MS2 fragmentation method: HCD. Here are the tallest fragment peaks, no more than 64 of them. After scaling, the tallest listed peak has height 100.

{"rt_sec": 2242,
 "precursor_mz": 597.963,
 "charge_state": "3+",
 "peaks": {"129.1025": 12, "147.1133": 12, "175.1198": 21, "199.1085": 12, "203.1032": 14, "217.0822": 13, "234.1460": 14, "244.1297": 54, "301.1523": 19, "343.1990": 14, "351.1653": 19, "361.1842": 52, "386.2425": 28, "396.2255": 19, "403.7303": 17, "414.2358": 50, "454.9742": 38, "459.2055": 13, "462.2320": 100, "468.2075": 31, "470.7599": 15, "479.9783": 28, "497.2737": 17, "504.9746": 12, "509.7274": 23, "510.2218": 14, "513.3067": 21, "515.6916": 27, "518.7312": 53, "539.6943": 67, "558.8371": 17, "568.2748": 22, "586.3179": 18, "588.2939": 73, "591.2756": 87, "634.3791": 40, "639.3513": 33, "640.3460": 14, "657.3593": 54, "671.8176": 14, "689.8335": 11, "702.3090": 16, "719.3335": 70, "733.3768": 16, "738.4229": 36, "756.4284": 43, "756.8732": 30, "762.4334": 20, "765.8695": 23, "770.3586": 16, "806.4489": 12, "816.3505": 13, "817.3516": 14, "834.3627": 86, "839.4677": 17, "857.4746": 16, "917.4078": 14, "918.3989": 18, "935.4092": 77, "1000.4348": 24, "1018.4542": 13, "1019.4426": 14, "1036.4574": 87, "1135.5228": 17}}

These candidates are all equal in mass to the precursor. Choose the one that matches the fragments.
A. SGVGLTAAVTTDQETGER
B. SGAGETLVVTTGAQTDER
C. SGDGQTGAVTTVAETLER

Option A, SGVGLTAAVTTDQETGER. b and y ions that find a matching peak: 19 for A, 2 for B and 1 for C.

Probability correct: 99%
Labelled peaks:
175.1198  y1+
203.1032  TT internal
217.0822  TD internal
244.1297  b3+
301.1523  b4+
343.1990  GLTA internal
351.1653  y6-H2O++
361.1842  y3+
386.2425  a5+
396.2255  b5-H2O+
414.2358  b5+
459.2055  y8-H2O++
462.2320  y4+
468.2075  y8++
497.2737  b6-H2O+
509.7274  y9-H2O++
510.2218  y9-NH3++
518.7312  y9++
586.3179  b7+
591.2756  y5+
639.3513  b8-H2O+
657.3593  b8+
689.8335  y13++
702.3090  y6-NH3+
719.3335  y6+
738.4229  b9-H2O+
756.4284  b9+
765.8695  y15-H2O++
816.3505  y7-H2O+
834.3627  y7+
839.4677  b10-H2O+
857.4746  b10+
935.4092  y8+
1018.4542  y9-H2O+
1036.4574  y9+
1135.5228  y10+